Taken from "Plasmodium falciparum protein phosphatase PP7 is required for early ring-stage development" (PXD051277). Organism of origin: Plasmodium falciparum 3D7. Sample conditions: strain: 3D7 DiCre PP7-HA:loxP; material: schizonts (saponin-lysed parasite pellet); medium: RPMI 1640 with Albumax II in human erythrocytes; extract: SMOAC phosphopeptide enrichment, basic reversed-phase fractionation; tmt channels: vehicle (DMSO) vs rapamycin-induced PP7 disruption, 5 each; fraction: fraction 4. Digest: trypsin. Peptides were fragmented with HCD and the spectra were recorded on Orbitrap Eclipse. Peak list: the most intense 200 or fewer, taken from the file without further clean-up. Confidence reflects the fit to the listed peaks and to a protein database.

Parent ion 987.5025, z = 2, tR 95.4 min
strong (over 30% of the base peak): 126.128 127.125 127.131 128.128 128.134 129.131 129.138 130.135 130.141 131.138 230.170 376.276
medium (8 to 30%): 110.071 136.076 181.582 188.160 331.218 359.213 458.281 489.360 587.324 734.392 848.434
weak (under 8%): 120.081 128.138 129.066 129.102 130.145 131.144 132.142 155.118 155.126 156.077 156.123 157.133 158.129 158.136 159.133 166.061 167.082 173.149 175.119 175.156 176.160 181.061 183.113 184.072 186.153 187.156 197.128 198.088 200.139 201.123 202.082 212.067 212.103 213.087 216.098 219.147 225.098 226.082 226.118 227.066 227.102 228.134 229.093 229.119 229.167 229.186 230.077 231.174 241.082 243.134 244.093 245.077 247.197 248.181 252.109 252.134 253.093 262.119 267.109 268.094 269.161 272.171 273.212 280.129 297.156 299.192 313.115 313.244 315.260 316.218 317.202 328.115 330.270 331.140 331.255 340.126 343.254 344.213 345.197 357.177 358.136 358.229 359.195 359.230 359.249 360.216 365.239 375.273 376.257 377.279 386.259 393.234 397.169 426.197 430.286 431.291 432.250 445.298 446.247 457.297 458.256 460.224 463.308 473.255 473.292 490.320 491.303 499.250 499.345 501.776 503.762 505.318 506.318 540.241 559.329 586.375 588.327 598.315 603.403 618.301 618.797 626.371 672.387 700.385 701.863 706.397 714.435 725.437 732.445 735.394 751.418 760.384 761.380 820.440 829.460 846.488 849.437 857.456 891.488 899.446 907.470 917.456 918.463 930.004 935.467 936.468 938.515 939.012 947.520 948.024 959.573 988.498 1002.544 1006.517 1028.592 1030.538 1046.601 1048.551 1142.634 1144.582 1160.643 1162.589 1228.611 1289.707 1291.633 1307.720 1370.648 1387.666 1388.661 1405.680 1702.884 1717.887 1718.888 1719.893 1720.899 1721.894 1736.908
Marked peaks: y1 (376.276), y2 (489.360), y3 (603.403), y4 (732.445), y5 (846.488), y6 (959.573), b1 (359.213), b2 (458.281), b3 (587.324), b4 (734.392), b5 (848.434), y1-17 (359.249), y3-17 (586.375), y4-18 (714.435), y5-17 (829.460), y7-98 (1028.592), y8-98 (1142.634), y9-98 (1289.707), y9-17 (1370.648), b6-98 (917.456), b7-98 (1030.538), b8-98 (1144.582), a1 (331.218), a2 (430.286), a3 (559.329), a4 (706.397), a5 (820.440), p-98^2 (938.515), internal LN-28 (200.139), internal VE-28 (201.123), internal NE-28 (216.098), internal NE-18 (226.082), internal LN (228.134), internal VE (229.119), internal NE (244.093), internal FN (262.119), internal NEN-18 (340.126), internal LNE (357.177), internal NEN (358.136), imm F (120.081), whole tag (230.170), tag reporter (126.128), tag reporter (127.125), tag reporter (127.131), tag reporter (128.128), tag reporter (128.134), tag reporter (128.138), tag reporter (129.131), tag reporter (129.138), tag reporter (130.135), tag reporter (130.141), tag reporter (130.145), tag reporter (131.138), tag reporter (131.144), tag reporter M+1 (132.142), whole tag M+1 (231.174), b1 M+1 (360.216), y1 M+1 (377.279), a2 M+1 (431.291), b3 M+1 (588.327), b4 M+1 (735.394), b5 M+1 (849.437), b6-98 M+1 (918.463), p-98^2 M+1 (939.012)
Top candidate: (tmt)-EVEFNS(ph)LNENIK(tmt) (prob. 0.99)
Mods: a TMT 6/10/11-plex tag on the N-terminus, phosphorylation on S6 and a TMT 6/10/11-plex tag on K12 | Monoisotopic mass: 1972.9913 Da | Matched intensity: 78% | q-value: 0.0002 | Protein match: Uncharacterized protein (PF3D7_1448300, Q8IKZ0) | Residues: 42-53